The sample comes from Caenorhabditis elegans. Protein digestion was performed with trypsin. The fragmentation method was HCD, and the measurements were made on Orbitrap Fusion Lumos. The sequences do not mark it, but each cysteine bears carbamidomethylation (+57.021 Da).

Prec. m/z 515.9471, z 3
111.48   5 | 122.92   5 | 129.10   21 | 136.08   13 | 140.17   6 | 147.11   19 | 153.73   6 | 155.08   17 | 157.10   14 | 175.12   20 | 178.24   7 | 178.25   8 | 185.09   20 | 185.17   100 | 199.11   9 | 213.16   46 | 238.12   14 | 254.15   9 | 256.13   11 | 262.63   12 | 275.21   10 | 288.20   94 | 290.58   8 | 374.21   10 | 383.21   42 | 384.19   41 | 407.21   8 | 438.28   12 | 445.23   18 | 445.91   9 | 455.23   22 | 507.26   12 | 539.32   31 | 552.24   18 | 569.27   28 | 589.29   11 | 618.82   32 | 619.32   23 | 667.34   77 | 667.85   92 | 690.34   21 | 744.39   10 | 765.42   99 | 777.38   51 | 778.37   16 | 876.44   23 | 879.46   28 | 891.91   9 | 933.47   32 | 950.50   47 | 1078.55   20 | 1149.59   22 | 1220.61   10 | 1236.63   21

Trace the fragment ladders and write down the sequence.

Precursor m/z 515.9471, charge 3+, neutral mass 1544.819 Da.

From a start of water plus a proton (19.018), the y ions read from the C-terminal end:
y1 147.11: +128.09 = K
y2 275.21: +128.10 = K
y3 438.28: +163.07 = Y
y4 539.32: +101.04 = T
y6 765.42: +226.10 = possibly E + P (order not shown)
y7 879.46: +114.04 = N
y8 950.50: +71.04 = A
y9 1078.55: +128.05 = Q
y10 1149.59: +71.04 = A
y11 1236.63: +87.04 = S
Spacing between the final y ion and MH+: 309.20 = unidentified residues

So far the sequence reads [309.20 Da]SAQAN[226.10 Da]TYKK, with masses in place of the unread parts.

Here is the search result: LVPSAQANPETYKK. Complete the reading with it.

Gap 309.20 -> LVP (309.205)
Gap 226.10 -> PE (226.095)
The whole peptide comes to 1544.820 Da, against 1544.819 measured.

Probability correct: 0.99
Identified fragments: 129.10 y(1)-18, 136.08 imm Y, 147.11 y(1), 157.10 int(PS-28), 185.09 int(PS), 185.17 a(2), 213.16 b(2), 238.12 int(PSA-18), 256.13 int(PSA), 275.21 y(2), 374.21 y(6)-18^2+, 383.21 y(6)^2+, 384.19 int(PSAQ), 438.28 y(3), 445.23 y(12)^3+, 455.23 int(PSAQA), 539.32 y(4), 569.27 int(PSAQAN), 618.82 y(11)^2+, 619.32 int(PETYK), 667.34 y(12)^2+, 667.85 y(12)^2+ isotope, 765.42 y(6), 879.46 y(7), 933.47 y(8)-17, 950.50 y(8), 1078.55 y(9), 1149.59 y(10), 1236.63 y(11)